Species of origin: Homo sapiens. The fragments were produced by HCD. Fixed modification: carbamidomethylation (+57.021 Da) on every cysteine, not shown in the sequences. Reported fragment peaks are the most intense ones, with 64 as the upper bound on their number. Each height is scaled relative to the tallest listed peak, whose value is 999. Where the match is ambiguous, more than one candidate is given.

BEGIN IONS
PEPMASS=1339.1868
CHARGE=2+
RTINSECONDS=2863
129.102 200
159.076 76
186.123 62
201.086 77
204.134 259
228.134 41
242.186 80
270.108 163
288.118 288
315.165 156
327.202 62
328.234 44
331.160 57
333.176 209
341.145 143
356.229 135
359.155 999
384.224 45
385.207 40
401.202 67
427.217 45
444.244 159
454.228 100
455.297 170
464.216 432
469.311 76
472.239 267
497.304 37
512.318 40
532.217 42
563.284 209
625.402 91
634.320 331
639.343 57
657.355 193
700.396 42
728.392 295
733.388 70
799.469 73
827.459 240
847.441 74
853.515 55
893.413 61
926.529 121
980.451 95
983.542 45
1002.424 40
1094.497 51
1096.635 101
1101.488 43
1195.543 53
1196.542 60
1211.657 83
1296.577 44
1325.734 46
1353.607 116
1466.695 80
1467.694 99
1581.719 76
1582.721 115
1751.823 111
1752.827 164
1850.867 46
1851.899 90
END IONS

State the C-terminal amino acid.
The residue is lysine (K).

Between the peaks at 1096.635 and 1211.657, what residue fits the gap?
That is a gap of 115.022, so it matches aspartate (D) (residue mass 115.027).

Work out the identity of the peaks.
* 129.102 = y1-H2O
* 159.076 = b2
* 186.123 = y2-H2O
* 201.086 = int(EA)
* 204.134 = y2
* 228.134 = int(GAV)
* 242.186 = int(IK)
* 270.108 = b3-H2O
* 288.118 = b3
* 315.165 = y3-H2O
* 327.202 = int(GAVV)
* 331.160 = a4
* 333.176 = y3
* 341.145 = b4-H2O
* 356.229 = int(KGAV)
* 359.155 = b4
* 385.207 = int(VGID)
* 401.202 = int(SEAI)
* 444.244 = a5
* 454.228 = b5-H2O
* 464.216 = y4
* 472.239 = b5
* 563.284 = y5
* 634.320 = y6
* 639.343 = b7-H2O
* 657.355 = b7
* 700.396 = a8
* 728.392 = b8
* 733.388 = y7
* 799.469 = a9
* 827.459 = b9
* 893.413 = y8
* 926.529 = b10
* 980.451 = y9
* 983.542 = b11
* 1094.497 = y10
* 1096.635 = b12
* 1195.543 = y11
* 1196.542 = y11 isotope
* 1211.657 = b13
* 1296.577 = y12
* 1353.607 = y13
* 1466.695 = y14
* 1467.694 = y14 isotope
* 1581.719 = y15
* 1582.721 = y15 isotope
* 1751.823 = y17
* 1752.827 = y17 isotope

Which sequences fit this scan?
ASEAIKGAVVGIDLGTTNSCVAVMEGK (secure, 99%)

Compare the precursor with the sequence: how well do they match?
The error is +4.8 ppm relative to the theoretical m/z of 1339.1804.